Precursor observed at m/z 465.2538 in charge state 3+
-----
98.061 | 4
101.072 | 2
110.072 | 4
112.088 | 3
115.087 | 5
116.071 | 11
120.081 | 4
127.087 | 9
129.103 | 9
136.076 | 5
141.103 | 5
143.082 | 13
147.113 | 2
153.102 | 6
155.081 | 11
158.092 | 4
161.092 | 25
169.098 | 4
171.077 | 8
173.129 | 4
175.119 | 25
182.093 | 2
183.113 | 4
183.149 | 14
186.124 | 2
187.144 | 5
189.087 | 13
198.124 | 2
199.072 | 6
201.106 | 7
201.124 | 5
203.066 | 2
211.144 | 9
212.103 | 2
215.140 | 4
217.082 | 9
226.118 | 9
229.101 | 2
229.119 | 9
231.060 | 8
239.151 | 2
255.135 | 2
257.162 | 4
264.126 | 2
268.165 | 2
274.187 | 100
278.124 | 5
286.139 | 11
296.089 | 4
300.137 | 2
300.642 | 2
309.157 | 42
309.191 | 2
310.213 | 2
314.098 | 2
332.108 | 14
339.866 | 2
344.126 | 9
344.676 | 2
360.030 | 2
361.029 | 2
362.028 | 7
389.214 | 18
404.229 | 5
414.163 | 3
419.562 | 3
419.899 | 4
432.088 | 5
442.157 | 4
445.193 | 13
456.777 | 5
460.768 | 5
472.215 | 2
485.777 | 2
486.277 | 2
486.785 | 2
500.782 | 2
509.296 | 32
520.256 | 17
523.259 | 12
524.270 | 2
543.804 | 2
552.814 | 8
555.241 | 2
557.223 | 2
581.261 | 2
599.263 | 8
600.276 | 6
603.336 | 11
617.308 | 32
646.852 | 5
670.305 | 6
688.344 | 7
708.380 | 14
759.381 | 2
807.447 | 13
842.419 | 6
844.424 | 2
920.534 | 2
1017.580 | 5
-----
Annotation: y1 +R at 175.119; y4 +SFN at 523.259; y5 +K[+57.0215] at 708.380; y6 +V at 807.447; y6 2+ at 404.229; y7 +I at 920.534; y7 2+ at 460.768; y8 +P at 1017.580; y8 2+ at 509.296; y9 2+ +S at 552.814; y10 2+ +T at 603.336; y11 2+ +S at 646.852; b2 +TS at 189.087; y1-NH3 at 158.092; y8-NH3 2+ at 500.782; y9-H2O 2+ at 543.804; b2-H2O at 171.077; a2 at 161.092; internal TSP at 286.139; internal PIV at 310.213; immonium R-NH3 at 112.088; immonium F at 120.081
Peptide call: TSTSPIVK[+57.0215]SFNR
Confidence in the match: probable, 90%
Calculated monoisotopic mass: 1392.7361 Da | Precursor error: +2.5 ppm | Order not fixed by the main ion series: S9-N11

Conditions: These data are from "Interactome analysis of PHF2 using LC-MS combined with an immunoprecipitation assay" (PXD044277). The biological material was derived from Homo sapiens. The sample: strain: HepG2; material: cells; genotype: overexpression of Flag/SBP-tagged PHF2; extract: anti-Flag affinity pull-down; treatment: bait: Flag/SBP-PHF2. Enzyme used for proteolysis: trypsin. The peptide ions were fragmented by HCD; the mass spectrometer was Q Exactive.